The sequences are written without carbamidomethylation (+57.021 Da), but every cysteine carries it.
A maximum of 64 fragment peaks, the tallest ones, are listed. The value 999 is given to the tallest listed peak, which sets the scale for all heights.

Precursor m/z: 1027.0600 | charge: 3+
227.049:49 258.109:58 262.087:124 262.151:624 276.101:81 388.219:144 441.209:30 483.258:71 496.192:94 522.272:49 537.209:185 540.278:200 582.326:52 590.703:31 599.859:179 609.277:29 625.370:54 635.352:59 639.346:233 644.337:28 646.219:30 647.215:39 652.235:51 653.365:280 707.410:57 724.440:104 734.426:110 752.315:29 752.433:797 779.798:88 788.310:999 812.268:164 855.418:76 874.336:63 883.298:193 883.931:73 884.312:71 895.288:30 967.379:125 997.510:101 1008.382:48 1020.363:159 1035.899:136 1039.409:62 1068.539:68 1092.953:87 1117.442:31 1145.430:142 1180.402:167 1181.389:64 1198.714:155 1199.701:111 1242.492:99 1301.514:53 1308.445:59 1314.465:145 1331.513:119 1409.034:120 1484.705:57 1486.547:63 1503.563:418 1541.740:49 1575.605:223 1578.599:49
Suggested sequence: TCSECQELHWGDPGLQCHACDCDSR as its M+1 isotope
How sure: fairly high
Theoretical neutral mass: 3077.1579 Da | Bond coverage: 14 of 24 | Protein match: Laminin subunit beta-2 (LAMB2, P55268) | Location: 1124-1148 | Stretches of unproven order: T1-C2, S3-E7, G11-D12, P13-L15, C22-D23, S24-R25
Peaks accounted for: int QE (258.109), b2 (262.087), y2 (262.151), int HWGD (496.192), y4 (537.209), y9^2+ (590.703), y10-NH3^2+ (646.219), y5 (652.235), y13-NH3^2+ (779.798), y13^2+ (788.310), y6 (812.268), y15^2+ (874.336), y7 (883.298), b7 (895.288), y16^2+ (967.379), b8 (1008.382), y8 (1020.363), y17^2+ (1035.899), a9 (1117.442), b9 (1145.430), y9 (1180.402), y10 (1308.445), b10-NH3 (1314.465), b10 (1331.513), b23^2+ (1409.034), b12-NH3 (1486.547), b12 (1503.563), y13 (1575.605)

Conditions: Species of origin: Homo sapiens. Experimental condition: material: saphenous vein tissue; clinical group: normal saphenous vein; extract: 4 M guanidine hydrochloride extract. Digested with trypsin. Fragmentation technique: HCD.